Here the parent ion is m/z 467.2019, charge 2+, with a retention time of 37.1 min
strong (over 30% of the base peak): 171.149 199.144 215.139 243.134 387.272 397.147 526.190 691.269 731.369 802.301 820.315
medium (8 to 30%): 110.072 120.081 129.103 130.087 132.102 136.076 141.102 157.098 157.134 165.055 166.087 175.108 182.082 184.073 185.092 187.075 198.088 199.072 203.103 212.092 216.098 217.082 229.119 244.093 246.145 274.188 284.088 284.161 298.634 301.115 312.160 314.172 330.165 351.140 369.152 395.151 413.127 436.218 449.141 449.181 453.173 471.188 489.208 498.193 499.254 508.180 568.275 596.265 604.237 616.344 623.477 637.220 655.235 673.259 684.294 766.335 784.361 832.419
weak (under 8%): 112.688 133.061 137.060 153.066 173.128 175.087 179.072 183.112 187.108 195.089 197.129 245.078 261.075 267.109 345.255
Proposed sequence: IESDGHEF
How sure: confident
PTMs: none
Monoisotopic mass: 932.3876 Da
Error: +1.8 ppm
Matched intensity: 29%
Bond coverage: 5 of 7
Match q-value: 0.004
From protein: Rho guanine nucleotide exchange factor 18 (ARHGEF18, Q6ZSZ5)
Species: Homo sapiens
Observed mass: 932.389 Da
Fragment assignments: y1 166.087; y4 489.208; y5 604.237; y6 691.269; y7 820.315; b2 243.134; b3 330.165; y6-18 673.259; y7-18 802.301; a2 215.139; SDGH internal 397.147; imm(H) 110.072; imm(F) 120.081

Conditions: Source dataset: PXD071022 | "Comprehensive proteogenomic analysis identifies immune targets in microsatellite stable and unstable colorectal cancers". The sample originates from Homo sapiens. Recorded for this sample: material: primary tumor tissue (large intestine); clinical group: colorectal adenocarcinoma; extract: HLA class I peptides (W6/32 immunoprecipitation). The analysis was done without digesting the sample with a protease. Mass spectrometer used: Orbitrap Ascend.